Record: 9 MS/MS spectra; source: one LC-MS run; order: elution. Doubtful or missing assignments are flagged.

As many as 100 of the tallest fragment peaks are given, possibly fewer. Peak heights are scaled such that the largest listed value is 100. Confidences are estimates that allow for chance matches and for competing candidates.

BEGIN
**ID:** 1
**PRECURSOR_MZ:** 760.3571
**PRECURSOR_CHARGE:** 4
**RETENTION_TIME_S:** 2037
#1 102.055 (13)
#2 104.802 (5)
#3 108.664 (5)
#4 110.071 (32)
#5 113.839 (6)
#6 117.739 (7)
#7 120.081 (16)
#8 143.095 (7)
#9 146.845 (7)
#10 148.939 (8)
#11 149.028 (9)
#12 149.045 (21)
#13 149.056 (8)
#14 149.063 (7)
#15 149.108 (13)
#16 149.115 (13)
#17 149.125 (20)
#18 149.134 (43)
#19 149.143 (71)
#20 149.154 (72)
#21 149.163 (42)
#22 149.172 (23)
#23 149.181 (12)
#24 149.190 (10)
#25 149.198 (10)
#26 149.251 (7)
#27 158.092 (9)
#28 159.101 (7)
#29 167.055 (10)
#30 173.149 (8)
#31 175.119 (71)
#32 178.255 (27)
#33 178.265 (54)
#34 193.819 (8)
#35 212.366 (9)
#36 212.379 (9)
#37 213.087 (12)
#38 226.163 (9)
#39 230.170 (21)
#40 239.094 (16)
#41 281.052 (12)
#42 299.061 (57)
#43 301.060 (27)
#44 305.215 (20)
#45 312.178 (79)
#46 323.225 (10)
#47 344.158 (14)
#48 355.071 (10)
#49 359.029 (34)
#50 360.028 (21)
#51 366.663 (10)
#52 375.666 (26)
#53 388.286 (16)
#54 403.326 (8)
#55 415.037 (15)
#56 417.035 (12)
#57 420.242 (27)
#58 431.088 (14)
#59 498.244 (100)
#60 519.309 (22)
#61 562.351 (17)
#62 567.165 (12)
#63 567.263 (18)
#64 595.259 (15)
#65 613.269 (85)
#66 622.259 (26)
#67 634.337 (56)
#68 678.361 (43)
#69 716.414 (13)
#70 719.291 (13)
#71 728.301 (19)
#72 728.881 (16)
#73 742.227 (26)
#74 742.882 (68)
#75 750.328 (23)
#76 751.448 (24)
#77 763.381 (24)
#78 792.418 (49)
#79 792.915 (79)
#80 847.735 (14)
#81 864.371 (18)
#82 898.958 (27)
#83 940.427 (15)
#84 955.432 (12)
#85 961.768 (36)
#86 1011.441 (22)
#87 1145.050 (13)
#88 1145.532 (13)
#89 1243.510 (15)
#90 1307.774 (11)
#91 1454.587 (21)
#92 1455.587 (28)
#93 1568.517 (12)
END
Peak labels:
175.12: y1 +R
312.18: y2 +H
498.24: y4 +GE
613.27: y5 +N[+0.9840]
750.33: y6 +H
375.67: y6^2
864.37: y7 +N
1011.44: y8 +F
1454.59: y12
420.24: b1 +[+304.2071]-D
519.31: b2 +V
634.34: b3 +D
763.38: b4 +E
678.36: b6^2 +C[+57.0215]K[+304.2071]
742.88: b7^2 +E
792.42: b8^2 +V
158.09: y1-NH3
595.26: y5-H2O
366.66: y6-H2O^2
719.29: y12-NH3^2
102.06: imm. E
110.07: imm. H
120.08: imm. F
305.22: tag ion
792.92: b8^2 isotope
1455.59: y12 isotope
Likeliest peptide: [+304.2071]-DVDEC[+57.0215]K[+304.2071]EVPDAC[+57.0215]FNHN[+0.9840]GEHR at M+1 (strong)
Theoretical neutral mass: 3036.3951 Da
Bond coverage: 14 of 19
Precursor neutral mass: 3037.399 Da (M+1 peak)

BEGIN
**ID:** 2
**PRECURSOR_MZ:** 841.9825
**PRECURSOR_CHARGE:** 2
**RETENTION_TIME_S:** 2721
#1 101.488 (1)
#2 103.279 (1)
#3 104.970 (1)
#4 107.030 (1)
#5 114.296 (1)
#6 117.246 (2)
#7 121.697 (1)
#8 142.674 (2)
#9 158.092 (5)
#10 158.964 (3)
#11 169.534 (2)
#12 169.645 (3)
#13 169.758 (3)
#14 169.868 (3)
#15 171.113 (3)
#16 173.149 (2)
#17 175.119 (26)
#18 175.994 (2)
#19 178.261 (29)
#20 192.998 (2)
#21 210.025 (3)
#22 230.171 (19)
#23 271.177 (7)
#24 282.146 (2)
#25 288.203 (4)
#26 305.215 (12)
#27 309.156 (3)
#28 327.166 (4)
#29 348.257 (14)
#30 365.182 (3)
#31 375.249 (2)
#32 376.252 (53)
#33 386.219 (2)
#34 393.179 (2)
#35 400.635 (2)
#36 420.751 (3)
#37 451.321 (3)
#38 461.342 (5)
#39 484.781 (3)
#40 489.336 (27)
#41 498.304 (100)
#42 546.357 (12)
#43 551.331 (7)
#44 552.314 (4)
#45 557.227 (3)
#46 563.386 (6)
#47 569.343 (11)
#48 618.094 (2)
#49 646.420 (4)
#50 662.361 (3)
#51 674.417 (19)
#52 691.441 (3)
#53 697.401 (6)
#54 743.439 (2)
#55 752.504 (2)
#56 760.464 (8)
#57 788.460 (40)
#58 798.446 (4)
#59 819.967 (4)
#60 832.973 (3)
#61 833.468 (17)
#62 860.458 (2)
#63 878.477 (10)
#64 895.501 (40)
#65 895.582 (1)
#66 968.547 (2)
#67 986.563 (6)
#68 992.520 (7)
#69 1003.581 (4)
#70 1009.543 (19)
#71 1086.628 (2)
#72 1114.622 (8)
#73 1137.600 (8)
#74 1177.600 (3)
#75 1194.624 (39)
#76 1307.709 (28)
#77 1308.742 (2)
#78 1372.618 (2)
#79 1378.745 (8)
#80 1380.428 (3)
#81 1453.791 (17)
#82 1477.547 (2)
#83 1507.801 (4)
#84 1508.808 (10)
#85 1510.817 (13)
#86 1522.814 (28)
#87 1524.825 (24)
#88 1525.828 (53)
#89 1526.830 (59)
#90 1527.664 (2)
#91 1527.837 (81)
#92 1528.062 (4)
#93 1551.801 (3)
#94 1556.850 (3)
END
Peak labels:
175.12: y1 +R
288.20: y2 +L
498.30: y4 +E[-18.0106]V
569.34: y5 +A
697.40: y6 +Q
798.45: y7 +T
895.50: y8 +P
1009.54: y9 +N
1137.60: y10 +Q
1194.62: y11 +G
1307.71: y12 +L
376.25: b1 +[+304.2071]-A
489.34: b2 +L
546.36: b3 +G
674.42: b4 +Q
788.46: b5 +N
986.56: b7 +PT
1114.62: b8 +Q
158.09: y1-NH3
271.18: y2-NH3
551.33: y5-H2O
552.31: y5-NH3
878.48: y8-NH3
992.52: y9-NH3
1177.60: y11-NH3
968.55: b7-H2O
348.26: a1
461.34: a2
646.42: a4
760.46: a5
1086.63: a8
832.97: parent-H2O^2
833.47: parent-NH3^2
171.11: internal LG
282.15: internal AE[-18.0106]V
309.16: internal PTQ-H2O
327.17: internal PTQ
305.22: tag ion
Likeliest peptide: [+304.2071]-ALGQNPTQAE[-18.0106]VLR (strong)
Theoretical neutral mass: 1681.9436 Da
Bond coverage: 11 of 12
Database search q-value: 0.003
Precursor neutral mass: 1681.950 Da

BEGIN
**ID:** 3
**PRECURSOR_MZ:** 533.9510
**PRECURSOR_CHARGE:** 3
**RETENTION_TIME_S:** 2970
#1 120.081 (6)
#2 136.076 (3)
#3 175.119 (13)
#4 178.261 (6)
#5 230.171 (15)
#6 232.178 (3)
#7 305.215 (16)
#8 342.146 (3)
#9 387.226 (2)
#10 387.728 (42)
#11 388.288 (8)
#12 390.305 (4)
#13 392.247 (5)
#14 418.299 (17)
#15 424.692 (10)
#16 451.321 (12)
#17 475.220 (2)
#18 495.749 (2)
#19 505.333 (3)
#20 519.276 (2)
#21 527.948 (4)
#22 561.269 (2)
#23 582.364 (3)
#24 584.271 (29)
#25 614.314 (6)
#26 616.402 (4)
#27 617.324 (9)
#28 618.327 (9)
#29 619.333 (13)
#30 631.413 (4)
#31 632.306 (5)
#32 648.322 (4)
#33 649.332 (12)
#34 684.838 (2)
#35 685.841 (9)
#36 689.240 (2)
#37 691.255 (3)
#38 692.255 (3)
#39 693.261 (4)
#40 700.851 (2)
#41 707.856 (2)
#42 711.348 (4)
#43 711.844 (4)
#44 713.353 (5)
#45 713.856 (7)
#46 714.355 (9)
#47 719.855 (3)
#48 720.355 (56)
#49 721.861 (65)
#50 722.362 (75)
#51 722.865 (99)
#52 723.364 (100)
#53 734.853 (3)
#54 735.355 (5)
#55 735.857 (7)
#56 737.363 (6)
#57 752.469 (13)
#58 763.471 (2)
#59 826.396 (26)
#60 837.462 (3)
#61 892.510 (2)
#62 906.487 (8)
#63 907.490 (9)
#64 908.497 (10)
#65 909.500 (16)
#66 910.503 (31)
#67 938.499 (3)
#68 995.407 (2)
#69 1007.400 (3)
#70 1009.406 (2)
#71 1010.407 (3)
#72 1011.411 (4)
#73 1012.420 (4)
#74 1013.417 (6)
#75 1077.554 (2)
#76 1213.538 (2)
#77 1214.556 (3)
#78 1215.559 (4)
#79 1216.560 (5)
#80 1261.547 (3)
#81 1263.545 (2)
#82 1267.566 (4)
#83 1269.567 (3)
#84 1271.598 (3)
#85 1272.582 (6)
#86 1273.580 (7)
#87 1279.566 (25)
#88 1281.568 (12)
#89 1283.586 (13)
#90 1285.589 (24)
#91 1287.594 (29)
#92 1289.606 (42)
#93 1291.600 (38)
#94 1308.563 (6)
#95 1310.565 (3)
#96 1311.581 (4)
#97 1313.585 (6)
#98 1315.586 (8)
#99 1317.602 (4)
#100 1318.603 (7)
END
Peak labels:
451.32: y1 +K[+304.2071]
582.36: y2 +M
752.47: y4 +GL
1077.55: y7 +STD[+21.9819]
392.25: b1 +[+304.2071]-S
527.95: parent-H2O^3
305.22: tag ion
Likeliest peptide: [+304.2071]-SMSTDGLMK[+304.2071] with a sodium ion in place of a proton (+21.982 Da) (unlocalised) (weak)
Precursor neutral mass: 1598.831 Da

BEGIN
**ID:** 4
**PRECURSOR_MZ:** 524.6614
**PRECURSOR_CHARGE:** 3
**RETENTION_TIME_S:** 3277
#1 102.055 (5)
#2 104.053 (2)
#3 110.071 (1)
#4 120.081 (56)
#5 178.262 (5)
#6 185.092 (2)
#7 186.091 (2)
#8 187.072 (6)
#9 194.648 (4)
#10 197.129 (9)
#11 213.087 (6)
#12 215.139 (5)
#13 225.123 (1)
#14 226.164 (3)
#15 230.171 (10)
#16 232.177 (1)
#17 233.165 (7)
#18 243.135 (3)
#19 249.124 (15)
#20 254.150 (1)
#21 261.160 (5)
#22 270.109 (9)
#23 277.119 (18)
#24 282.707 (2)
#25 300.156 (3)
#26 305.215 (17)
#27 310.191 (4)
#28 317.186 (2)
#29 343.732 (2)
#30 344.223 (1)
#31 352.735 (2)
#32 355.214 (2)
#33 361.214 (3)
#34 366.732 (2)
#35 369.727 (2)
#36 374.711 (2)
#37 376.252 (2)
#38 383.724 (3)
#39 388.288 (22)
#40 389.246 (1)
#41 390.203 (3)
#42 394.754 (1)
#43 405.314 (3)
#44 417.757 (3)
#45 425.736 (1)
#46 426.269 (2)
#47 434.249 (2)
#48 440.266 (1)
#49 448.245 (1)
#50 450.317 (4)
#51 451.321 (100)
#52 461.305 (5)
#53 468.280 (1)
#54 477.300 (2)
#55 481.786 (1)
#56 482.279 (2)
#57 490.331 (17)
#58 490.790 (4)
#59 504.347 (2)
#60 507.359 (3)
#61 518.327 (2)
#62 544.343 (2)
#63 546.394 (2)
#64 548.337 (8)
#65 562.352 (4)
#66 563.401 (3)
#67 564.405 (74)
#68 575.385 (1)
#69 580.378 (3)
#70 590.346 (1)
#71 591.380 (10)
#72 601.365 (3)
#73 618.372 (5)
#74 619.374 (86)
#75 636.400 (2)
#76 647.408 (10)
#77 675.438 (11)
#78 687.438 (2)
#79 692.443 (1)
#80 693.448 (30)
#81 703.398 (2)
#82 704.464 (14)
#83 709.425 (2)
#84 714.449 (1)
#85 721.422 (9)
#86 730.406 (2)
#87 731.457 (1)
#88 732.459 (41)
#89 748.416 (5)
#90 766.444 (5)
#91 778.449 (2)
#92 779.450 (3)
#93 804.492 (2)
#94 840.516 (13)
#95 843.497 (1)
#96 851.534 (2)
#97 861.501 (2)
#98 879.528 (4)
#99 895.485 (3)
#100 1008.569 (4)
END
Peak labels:
451.32: y1 +K[+304.2071]
226.16: y1^2
564.41: y2 +L
282.71: y2^2
693.45: y3 +E
840.52: y4 +F
477.30: y5^2 +I
490.33: b2 +K[+304.2071]G
619.37: b3 +E
310.19: b3^2
732.46: b4 +I
366.73: b4^2
879.53: b5 +F
440.27: b5^2
1008.57: b6 +E
546.39: y2-H2O
675.44: y3-H2O
601.37: b3-H2O
714.45: b4-H2O
405.31: a1
591.38: a3
704.46: a4
851.53: a5
187.07: internal GE
215.14: internal EI-CO
225.12: internal EI-H2O
233.17: internal IF-CO
243.14: internal EI
249.12: internal FE-CO
261.16: internal IF
277.12: internal FE
300.16: internal GEI
390.20: internal EIF
102.06: imm. E
120.08: imm. F
305.22: tag ion
Likeliest peptide: K[+304.2071]GEIFELK[+304.2071] (strong)
Theoretical neutral mass: 1570.9580 Da
Bond coverage: 6 of 7
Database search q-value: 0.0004
Precursor neutral mass: 1570.962 Da

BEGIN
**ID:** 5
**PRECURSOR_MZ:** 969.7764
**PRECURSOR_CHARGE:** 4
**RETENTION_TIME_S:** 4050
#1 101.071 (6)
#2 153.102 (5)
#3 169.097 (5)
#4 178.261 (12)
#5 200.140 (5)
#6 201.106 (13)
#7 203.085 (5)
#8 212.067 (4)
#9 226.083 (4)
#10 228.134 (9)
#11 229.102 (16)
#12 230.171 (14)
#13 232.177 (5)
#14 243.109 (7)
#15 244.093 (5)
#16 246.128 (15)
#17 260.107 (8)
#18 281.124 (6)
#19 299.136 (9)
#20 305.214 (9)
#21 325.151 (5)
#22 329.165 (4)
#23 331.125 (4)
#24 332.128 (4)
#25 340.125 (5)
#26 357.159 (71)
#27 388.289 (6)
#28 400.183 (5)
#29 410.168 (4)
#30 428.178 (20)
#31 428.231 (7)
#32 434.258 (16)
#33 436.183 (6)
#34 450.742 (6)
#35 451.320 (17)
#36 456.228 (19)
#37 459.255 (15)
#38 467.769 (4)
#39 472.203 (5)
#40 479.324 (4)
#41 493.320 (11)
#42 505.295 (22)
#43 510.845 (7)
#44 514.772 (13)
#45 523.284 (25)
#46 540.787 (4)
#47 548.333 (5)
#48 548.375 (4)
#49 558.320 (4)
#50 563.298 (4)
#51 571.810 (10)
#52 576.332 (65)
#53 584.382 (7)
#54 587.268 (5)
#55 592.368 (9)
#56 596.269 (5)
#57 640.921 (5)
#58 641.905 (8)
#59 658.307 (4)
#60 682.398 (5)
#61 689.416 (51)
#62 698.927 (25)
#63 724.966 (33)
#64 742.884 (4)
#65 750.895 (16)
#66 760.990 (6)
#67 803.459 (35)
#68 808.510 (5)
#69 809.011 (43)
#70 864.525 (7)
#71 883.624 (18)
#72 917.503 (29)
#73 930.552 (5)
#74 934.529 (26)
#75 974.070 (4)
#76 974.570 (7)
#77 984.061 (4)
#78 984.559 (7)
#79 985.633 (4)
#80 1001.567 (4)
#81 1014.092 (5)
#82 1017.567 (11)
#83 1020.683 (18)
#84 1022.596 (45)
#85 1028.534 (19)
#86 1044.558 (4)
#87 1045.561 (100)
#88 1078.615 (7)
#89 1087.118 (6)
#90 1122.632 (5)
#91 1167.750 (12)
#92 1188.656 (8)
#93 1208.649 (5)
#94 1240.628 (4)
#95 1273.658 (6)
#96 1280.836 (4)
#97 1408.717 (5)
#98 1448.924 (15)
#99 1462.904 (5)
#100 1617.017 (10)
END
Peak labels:
451.32: y1 +K[+304.2071]
883.62: y2 +K[+304.2071]
1020.68: y3 +H
510.85: y3^2
1167.75: y4 +F
584.38: y4^2
1280.84: y5 +L
640.92: y5^2
1448.92: y7 +PA
724.97: y7^2
1617.02: y9 +PA
809.01: y9^2
930.55: y11^2 +NE
974.07: y12^2 +S
1022.60: y13^2 +P
1087.12: y14^2 +E
1122.63: y15^2 +A
434.26: b1 +[+304.2071]-E
505.30: b2 +A
576.33: b3 +A
689.42: b4 +L
803.46: b5 +N
917.50: b6 +N
1045.56: b7 +Q
1273.66: b9 +PM
864.53: y10-H2O^2
1014.09: y13-NH3^2
1078.62: y14-NH3^2
558.32: b3-H2O
1028.53: b7-NH3
548.33: a3
1017.57: a7
169.10: internal PA
200.14: internal LN-CO
201.11: internal PM-CO
203.09: internal MA
226.08: internal NE-H2O
228.13: internal LN
229.10: internal PM
243.11: internal NQ
244.09: internal NE
260.11: internal MQ
281.12: internal PSN-H2O
299.14: internal PSN
331.13: internal SNE
332.13: internal MAE
357.16: internal QPM
428.18: internal EPSN
456.23: internal PMQV
587.27: internal PMQVM
596.27: internal PSNEPA
658.31: internal PMQVMA
101.07: imm. Q
305.21: tag ion
974.57: y12^2 isotope
Likeliest peptide: [+304.2071]-EAALNNQPMQVMAEPSNEPAPALFHK[+304.2071]K[+304.2071] at M+1 (very strong)
Theoretical neutral mass: 3874.0691 Da
Bond coverage: 20 of 26
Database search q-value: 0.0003
Precursor neutral mass: 3875.076 Da (M+1 peak)

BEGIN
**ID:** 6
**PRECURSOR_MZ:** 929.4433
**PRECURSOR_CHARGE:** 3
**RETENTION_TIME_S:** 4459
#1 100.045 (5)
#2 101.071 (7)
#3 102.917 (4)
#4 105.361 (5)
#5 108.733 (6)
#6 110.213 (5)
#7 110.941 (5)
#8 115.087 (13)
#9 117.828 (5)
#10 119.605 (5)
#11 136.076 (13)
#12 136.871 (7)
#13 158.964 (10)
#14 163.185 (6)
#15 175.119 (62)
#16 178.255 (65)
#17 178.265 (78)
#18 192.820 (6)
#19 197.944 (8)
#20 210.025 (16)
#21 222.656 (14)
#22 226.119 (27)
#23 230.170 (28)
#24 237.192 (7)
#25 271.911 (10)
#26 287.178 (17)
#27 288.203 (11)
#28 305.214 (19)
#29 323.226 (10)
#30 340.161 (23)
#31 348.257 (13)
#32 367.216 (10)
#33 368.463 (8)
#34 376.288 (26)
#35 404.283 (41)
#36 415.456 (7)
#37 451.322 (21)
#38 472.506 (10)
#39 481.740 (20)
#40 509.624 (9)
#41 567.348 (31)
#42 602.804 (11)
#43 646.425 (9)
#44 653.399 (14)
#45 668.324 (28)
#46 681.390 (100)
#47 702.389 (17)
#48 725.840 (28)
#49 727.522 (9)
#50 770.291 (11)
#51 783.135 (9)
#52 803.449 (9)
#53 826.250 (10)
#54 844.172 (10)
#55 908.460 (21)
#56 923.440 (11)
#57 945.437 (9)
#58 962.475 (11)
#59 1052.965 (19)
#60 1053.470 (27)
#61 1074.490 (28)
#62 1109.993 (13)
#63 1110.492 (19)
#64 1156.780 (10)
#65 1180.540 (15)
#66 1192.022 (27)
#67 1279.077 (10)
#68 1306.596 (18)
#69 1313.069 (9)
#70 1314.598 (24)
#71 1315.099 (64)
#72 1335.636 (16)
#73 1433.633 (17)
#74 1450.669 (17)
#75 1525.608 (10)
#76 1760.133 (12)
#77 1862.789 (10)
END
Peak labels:
175.12: y1 +R
288.20: y2 +L
222.66: y3^2 +R
287.18: y4^2 +E
702.39: y5 +E
962.48: y7 +ME
481.74: y7^2
602.80: y9^2 +IE
668.32: y10^2 +M
725.84: y11^2 +D
1052.97: y17^2
1109.99: y18^2 +N
404.28: b1 +[+304.2071]-V
567.35: b2 +Y
681.39: b3 +N
1450.67: b10
945.44: y7-NH3
1074.49: y8-NH3
1862.79: y15-NH3
376.29: a1
653.40: a3
923.44: parent-NH3^3
226.12: internal PQ
340.16: internal NPQ
101.07: imm. Q
136.08: imm. Y
305.21: tag ion
1053.47: y17^2 isotope
1110.49: y18^2 isotope
Likeliest peptide: [+304.2071]-VYNPQNAEDDMIEMEEERLR at M+1 (very strong)
Theoretical neutral mass: 2784.3019 Da
Bond coverage: 12 of 19
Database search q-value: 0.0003
Precursor neutral mass: 2785.308 Da (M+1 peak)

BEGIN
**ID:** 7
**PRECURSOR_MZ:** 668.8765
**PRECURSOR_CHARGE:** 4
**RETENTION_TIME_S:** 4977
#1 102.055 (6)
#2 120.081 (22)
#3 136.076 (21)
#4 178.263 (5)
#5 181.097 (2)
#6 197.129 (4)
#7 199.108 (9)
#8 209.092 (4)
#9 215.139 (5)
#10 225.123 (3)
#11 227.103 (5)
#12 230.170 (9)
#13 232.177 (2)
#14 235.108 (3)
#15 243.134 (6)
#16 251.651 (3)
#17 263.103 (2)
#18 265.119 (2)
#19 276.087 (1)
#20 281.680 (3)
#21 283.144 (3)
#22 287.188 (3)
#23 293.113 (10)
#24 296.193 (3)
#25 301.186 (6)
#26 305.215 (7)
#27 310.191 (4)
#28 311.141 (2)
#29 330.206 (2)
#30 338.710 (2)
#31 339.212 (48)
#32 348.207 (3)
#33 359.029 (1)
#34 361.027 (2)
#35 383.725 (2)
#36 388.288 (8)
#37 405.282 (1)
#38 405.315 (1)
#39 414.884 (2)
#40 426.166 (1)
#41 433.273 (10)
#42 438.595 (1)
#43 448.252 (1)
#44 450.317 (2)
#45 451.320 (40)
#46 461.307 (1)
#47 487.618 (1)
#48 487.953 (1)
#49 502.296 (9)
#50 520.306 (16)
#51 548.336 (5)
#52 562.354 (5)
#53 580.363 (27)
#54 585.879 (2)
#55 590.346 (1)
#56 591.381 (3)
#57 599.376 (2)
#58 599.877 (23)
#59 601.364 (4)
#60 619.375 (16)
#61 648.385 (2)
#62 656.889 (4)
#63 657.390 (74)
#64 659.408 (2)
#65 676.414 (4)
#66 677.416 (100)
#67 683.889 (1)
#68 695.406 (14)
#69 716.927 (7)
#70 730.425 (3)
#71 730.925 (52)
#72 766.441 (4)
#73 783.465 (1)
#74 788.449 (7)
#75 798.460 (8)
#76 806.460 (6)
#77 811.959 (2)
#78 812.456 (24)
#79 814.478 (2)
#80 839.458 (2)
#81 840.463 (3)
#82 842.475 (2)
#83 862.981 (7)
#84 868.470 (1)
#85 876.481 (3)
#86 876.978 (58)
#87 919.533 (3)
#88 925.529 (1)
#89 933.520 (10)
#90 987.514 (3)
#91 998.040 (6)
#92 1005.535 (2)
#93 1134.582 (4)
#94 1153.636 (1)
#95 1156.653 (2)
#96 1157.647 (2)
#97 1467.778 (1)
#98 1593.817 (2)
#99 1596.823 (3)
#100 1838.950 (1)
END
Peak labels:
451.32: y1 +K[+304.2071]
580.36: y2 +E
677.42: y3 +P
339.21: y3^2
806.46: y4 +E
433.27: b1 +[+304.2071]-Q
520.31: b2 +S
619.38: b3 +V
766.44: b4 +F
599.88: b5^2 +K[+304.2071]
657.39: b6^2 +D
730.93: b7^2 +F
812.46: b8^2 +Y
876.98: b9^2 +E
933.52: b10^2 +L
998.04: b11^2 +E
562.35: y2-H2O
281.68: y2-H2O^2
659.41: y3-H2O
330.21: y3-H2O^2
788.45: y4-H2O
502.30: b2-H2O
601.36: b3-H2O
648.39: b6-H2O^2
868.47: b9-NH3^2
405.28: a1
591.38: a3
199.11: internal EP-CO
209.09: internal EP-H2O
215.14: internal EL-CO
225.12: internal EL-H2O
227.10: internal EP
235.11: internal DF-CO
243.13: internal EL
263.10: internal DF
265.12: internal YE-CO
283.14: internal FY-CO
293.11: internal YE
311.14: internal FY
426.17: internal DFY
548.34: internal K[+304.2071]D
695.41: internal FK[+304.2071]D
842.48: internal FK[+304.2071]DF
102.06: imm. E
120.08: imm. F
136.08: imm. Y
305.22: tag ion
Likeliest peptide: [+304.2071]-QSVFK[+304.2071]DFYELEPEK[+304.2071] at M+1 (very strong)
Theoretical neutral mass: 2670.4727 Da
Bond coverage: 13 of 13
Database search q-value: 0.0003
Precursor neutral mass: 2671.477 Da (M+1 peak)

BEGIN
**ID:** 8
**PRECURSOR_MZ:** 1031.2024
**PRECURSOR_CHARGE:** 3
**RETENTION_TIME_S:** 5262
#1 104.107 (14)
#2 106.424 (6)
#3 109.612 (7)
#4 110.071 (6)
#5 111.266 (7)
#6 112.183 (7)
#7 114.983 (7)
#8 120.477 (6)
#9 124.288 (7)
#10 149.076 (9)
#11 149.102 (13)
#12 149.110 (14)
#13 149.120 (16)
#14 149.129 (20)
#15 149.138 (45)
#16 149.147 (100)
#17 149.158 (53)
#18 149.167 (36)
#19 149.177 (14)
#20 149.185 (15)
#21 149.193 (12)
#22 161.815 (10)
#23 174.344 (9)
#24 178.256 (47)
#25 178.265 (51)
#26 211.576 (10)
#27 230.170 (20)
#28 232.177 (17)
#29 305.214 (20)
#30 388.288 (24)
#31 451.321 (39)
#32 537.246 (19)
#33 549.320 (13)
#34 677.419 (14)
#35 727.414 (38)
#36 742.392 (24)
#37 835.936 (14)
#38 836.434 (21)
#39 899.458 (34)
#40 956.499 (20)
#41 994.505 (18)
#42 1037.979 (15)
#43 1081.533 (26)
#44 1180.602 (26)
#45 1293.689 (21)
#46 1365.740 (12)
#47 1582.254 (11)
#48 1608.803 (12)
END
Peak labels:
537.25: y4
836.43: y7 +ISV
994.51: y9 +SA
1081.53: y10 +S
1180.60: y11 +V
1293.69: y12 +L
549.32: b4^2
742.39: b8^2
899.46: b10^2 +WQ
305.21: tag ion
Likeliest peptide: [+304.2071]-C[+57.0215]EAK[+304.2071]EGAEWQLVSSAISVTTC[+57.0215]R at M+1 (strong)
Theoretical neutral mass: 3089.5771 Da
Bond coverage: 8 of 21
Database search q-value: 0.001
Precursor neutral mass: 3090.585 Da (M+1 peak)

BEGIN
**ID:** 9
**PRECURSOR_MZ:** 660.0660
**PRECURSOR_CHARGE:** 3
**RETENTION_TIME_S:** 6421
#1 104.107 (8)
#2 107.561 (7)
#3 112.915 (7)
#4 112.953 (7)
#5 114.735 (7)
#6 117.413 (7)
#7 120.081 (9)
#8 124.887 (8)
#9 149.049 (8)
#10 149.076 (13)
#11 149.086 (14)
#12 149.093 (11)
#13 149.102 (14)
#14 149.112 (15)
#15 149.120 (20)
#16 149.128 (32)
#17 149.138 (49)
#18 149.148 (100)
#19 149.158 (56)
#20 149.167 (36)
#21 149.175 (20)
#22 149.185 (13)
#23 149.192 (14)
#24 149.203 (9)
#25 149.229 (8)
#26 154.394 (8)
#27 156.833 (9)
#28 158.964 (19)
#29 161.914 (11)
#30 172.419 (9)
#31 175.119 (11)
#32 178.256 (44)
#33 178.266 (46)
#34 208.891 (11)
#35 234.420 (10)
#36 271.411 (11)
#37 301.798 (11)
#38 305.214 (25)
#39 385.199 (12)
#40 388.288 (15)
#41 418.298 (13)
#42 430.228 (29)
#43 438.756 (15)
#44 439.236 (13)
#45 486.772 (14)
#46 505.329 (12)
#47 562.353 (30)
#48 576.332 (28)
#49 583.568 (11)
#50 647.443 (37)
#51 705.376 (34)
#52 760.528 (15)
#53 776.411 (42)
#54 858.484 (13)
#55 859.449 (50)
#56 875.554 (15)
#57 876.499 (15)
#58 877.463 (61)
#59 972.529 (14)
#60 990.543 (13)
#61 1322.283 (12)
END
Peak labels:
647.44: y3 +LT[-18.0106]K[+304.2071]
760.53: y4 +I
875.55: y5 +D
576.33: b3 +[+304.2071]-GVD
705.38: b4 +E
776.41: b5 +A
877.46: b6 +T
990.54: b7 +I
859.45: b6-H2O
972.53: b7-H2O
305.21: tag ion
Likeliest peptide: [+304.2071]-GVDEATIIDILT[-18.0106]K[+304.2071] (strong)
Theoretical neutral mass: 1977.1643 Da
Bond coverage: 8 of 12
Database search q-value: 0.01
Precursor neutral mass: 1977.176 Da

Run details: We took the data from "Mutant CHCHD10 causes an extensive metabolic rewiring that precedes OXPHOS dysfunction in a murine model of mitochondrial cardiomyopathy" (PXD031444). The sample material stems from Mus musculus. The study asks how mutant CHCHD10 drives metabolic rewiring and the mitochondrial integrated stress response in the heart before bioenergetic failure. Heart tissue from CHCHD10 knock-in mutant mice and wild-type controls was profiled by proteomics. Sample details: material: heart. The proteins underwent trypsin digestion. Data were collected with HCD fragmentation on Orbitrap Fusion Lumos.